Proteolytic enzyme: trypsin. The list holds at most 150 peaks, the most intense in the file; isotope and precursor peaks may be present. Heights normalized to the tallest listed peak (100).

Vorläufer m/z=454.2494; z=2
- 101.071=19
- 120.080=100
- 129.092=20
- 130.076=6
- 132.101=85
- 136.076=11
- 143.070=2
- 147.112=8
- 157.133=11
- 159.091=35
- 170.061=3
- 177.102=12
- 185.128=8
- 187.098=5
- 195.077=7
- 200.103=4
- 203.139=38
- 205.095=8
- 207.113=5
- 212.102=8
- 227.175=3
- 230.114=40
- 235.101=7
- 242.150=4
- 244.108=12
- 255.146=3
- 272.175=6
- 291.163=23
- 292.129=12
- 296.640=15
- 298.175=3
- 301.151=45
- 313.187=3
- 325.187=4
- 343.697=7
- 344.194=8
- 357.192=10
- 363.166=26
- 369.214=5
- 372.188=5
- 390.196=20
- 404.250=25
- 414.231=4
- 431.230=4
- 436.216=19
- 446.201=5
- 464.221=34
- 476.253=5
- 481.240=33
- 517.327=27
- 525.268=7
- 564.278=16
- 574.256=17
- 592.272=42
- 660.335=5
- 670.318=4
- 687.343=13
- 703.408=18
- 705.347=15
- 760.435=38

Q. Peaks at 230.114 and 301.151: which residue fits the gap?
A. Subtraction gives 71.037, which matches the residue mass of alanine (A) (71.037).

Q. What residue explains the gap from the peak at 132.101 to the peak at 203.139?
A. Observed 71.038, residue mass 71.037, matched to alanine (A).

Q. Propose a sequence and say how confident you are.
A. TQAYQLAL 99%

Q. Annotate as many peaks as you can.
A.
mz,ion
132.101,y(1)
301.151,b(3)
592.272,b(5)
230.114,b(2)
203.139,y(2)
363.166,internal-QAY
101.071,Q immonium
574.256,b(5)-H2O
564.278,a(5)
687.343,b(6)-H2O
136.076,Y immonium
185.128,y(2)-H2O
212.102,b(2)-H2O
476.253,internal-AYQL
446.201,b(4)-H2O
313.187,internal-QLA